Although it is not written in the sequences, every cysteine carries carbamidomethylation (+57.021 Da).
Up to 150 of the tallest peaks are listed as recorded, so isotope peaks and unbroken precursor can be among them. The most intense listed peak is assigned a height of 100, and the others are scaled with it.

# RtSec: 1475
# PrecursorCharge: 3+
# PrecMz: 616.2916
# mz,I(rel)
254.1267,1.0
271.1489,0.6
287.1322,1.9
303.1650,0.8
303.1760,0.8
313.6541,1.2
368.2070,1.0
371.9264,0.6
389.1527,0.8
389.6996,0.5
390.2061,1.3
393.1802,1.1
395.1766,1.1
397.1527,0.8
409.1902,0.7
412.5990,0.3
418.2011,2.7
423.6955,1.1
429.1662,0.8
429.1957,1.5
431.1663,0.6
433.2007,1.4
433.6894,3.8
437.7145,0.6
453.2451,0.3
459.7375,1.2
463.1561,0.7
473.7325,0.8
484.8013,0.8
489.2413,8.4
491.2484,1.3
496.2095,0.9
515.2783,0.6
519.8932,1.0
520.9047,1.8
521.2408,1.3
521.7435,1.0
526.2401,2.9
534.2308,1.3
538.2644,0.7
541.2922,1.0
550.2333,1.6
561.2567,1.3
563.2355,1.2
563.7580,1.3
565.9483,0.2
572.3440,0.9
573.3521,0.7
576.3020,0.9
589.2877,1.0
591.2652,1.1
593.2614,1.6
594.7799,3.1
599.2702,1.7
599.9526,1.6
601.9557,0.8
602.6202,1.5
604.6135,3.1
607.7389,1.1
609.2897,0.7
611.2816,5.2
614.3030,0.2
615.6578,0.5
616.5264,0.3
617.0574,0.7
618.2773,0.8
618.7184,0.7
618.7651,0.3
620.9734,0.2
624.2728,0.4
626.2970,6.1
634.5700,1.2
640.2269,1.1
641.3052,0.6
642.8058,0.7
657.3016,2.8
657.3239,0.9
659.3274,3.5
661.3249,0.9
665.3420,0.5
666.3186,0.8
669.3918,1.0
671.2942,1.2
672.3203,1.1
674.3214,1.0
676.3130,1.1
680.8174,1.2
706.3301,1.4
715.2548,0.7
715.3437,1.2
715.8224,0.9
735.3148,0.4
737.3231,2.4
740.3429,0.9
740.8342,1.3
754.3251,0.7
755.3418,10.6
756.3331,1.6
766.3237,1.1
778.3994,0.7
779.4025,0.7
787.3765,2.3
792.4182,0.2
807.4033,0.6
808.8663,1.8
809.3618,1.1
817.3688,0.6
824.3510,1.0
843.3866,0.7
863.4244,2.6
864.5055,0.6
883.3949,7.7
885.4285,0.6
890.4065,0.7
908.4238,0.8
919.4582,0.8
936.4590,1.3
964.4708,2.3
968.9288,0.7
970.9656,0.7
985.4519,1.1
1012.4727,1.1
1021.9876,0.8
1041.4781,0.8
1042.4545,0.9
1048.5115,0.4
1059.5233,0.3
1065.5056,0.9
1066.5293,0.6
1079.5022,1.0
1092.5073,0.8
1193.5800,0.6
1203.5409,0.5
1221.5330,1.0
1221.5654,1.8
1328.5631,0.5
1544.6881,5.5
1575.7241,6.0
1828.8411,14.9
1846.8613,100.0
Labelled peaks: {"303.1760": "y3+ +AGR", "418.2011": "y4+ +D", "489.2413": "y5+ +A", "626.2970": "y6+ +H", "313.6541": "y6++", "755.3418": "y7+ +E", "883.3949": "y8+ +Q", "1041.4781": "y10+ +GT", "594.7799": "y11++ +F", "740.3429": "y14++ +FGS", "526.2401": "y15+++ +P", "271.1489": "b2+ +NR", "368.2070": "b3+ +P", "515.2783": "b4+ +F", "659.3274": "b6+ +GS", "863.4244": "b8+ +FG", "964.4708": "b9+ +T", "1092.5073": "b10+ +Q", "1221.5654": "b11+ +E", "611.2816": "b11++", "715.3437": "b13++ +HA", "1544.6881": "b14+ +D", "737.3231": "y7-H2O+", "433.2007": "y8-H2O++", "433.6894": "y8-NH3++", "254.1267": "b2-NH3+", "641.3052": "b6-H2O+", "423.6955": "b8-NH3++", "473.7325": "b9-H2O++", "1203.5409": "b11-H2O+", "671.2942": "b12-NH3++", "706.3301": "b13-H2O++", "1846.8613": "precursor+", "393.1802": "int(SFGT)"}
Call: NRPFGSFGTQEHADAGR [99%]
Modified residues: none
Molecular formula: C78H115N27O26
Calculated mass: 1845.8507 Da
Precursor mass error: +1.3 ppm
Share of listed intensity explained: 61%
Backbone bonds with an ion: 12 of 16
Protein's organism: Flavobacterium johnsoniae

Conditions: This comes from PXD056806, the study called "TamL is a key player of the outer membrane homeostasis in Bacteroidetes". Origin (species): Flavobacterium johnsoniae. Sample conditions: medium: CYE medium. The digest was prepared with trypsin. Acquired on timsTOF Pro.